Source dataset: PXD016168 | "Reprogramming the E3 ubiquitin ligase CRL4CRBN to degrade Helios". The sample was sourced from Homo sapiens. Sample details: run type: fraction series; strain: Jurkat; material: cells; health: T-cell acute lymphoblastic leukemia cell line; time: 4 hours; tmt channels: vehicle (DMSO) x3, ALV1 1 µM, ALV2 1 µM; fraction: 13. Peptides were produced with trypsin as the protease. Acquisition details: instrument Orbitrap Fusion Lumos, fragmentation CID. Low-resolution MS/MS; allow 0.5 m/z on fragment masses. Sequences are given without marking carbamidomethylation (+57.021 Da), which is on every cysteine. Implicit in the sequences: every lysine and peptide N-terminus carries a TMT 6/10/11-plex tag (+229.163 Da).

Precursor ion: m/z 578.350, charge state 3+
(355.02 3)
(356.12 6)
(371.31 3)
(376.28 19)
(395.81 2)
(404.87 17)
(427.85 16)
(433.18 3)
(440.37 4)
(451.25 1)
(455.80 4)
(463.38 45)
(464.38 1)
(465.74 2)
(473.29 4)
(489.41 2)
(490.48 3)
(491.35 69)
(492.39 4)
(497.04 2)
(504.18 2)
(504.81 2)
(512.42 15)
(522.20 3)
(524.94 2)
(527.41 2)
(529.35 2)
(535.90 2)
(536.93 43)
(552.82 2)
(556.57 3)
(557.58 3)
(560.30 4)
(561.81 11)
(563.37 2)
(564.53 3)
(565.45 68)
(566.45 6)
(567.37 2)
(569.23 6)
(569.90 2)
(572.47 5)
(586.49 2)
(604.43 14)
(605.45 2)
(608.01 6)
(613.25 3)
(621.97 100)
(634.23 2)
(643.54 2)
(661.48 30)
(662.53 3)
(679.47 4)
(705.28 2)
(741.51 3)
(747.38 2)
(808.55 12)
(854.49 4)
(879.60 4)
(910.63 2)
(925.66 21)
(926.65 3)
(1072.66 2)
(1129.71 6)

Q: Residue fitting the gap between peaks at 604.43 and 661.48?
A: Taking the difference yields 57.05, in agreement with glycine (G), residue mass 57.02.

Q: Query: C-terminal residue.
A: K (lysine).

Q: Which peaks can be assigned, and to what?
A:
376.28 y1
491.35 y2
604.43 y3
661.48 y4
808.55 y5
404.87 y5++
879.60 y6
440.37 y6++
741.51 b5
854.49 b6
427.85 b6++
925.66 b7
463.38 b7++
1072.66 b8
536.93 b8++
1129.71 b9
565.45 b9++
621.97 b10++
679.47 b11++
473.29 y2-H2O
643.54 y4-H2O
492.39 y2 isotope
605.45 y3 isotope
662.53 y4 isotope
926.65 b7 isotope

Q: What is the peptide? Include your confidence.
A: {"GVINQLAFGIDK": "99%"}

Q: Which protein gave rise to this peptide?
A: Cytoplasmic dynein 2 light intermediate chain 1 (DYNC2LI1, Q8TCX1), residues 232 to 243.